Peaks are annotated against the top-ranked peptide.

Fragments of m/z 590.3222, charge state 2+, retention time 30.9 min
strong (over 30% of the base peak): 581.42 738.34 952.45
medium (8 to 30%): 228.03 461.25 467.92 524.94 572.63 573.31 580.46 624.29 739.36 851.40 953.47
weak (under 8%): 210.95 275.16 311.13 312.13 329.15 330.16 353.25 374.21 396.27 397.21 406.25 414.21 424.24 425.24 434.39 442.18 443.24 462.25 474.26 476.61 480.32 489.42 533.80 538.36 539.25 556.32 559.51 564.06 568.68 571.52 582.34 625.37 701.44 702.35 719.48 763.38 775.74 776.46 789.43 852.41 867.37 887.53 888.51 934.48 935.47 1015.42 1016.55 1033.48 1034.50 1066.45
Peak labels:
m/z 275.16: y2 +QK
m/z 374.21: y3 +V
m/z 461.25: y4 +S
m/z 624.29: y5 +Y
m/z 738.34: y6 +N
m/z 851.40: y7 +I
m/z 952.45: y8 +T
m/z 533.80: y9²⁺ +N
m/z 228.03: b2 +LN
m/z 329.15: b3 +T
m/z 442.18: b4 +I
m/z 556.32: b5 +N
m/z 719.48: b6 +Y
m/z 1033.48: b9 +SVQ
m/z 934.48: y8-H2O
m/z 467.92: y8-H2O²⁺
m/z 524.94: y9-H2O²⁺
m/z 210.95: b2-NH3
m/z 311.13: b3-H2O
m/z 424.24: b4-H2O
m/z 538.36: b5-H2O
m/z 539.25: b5-NH3
m/z 701.44: b6-H2O
m/z 702.35: b6-NH3
m/z 1016.55: b9-NH3
m/z 581.42: prec-H2O²⁺
m/z 462.25: y4 M+1
m/z 625.37: y5 M+1
m/z 739.36: y6 M+1
m/z 852.41: y7 M+1
m/z 953.47: y8 M+1
m/z 1034.50: b9 M+1
Peptide call: LNTINYSVQK
How sure: 0.99
Alternatives: none in contention
PTMs: none; Formula: C52H86N14O17; Precursor error: +0.3 ppm; Explained intensity: 77%; Backbone bonds with an ion: 9 of 9; Neutral mass: 1178.630 Da; Order not shown by the fragments: none

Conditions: Protease for the digest: trypsin. MS instrument: LTQ Orbitrap Velos | fragmentation: CID. Fragment tolerance: 0.5 m/z.